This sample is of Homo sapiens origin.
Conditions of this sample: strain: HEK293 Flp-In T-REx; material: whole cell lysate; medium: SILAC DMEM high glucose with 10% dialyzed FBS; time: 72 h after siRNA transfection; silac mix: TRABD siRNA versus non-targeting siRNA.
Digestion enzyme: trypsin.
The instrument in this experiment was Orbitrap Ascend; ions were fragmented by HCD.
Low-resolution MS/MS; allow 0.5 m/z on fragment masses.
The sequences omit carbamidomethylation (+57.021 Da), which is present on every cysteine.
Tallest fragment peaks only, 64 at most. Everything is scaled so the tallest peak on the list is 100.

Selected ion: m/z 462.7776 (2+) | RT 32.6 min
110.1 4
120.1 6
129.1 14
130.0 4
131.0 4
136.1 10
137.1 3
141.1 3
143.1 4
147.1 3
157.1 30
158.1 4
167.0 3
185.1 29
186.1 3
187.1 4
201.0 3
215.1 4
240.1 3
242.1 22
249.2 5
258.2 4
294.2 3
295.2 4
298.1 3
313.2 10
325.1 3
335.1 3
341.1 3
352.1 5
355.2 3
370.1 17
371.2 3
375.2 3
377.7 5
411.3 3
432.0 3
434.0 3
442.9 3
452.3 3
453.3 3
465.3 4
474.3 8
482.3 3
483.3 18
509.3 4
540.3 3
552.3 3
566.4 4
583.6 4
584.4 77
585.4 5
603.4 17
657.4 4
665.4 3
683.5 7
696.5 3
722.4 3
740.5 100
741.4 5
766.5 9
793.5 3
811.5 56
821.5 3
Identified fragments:
- y2 +QR(+10), 313.2
- y3 +G, 370.1
- y4 +L, 483.3
- y5 +T, 584.4
- y6 +V, 683.5
- y7 +G, 740.5
- y8 +A, 811.5
- b3 +LAG, 242.1
- b4 +V, 341.1
- y2-H2O, 295.2
- y4-H2O, 465.3
- y5-H2O, 566.4
- y6-H2O, 665.4
- y8-H2O, 793.5
- a2, 157.1
- y1 or b2, 185.1
- y3+i, 371.2
- y5+i, 585.4
- y7+i, 741.4
Peptide matches: {"LAGVTLGQR(+10)": "99%"}
Elemental formula: C33[13C]6H71N9[15N]4O12; Calculated monoisotopic mass: 923.5428 Da; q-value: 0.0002; Organism: Homo sapiens; Residues the ladder does not order: Q8-R9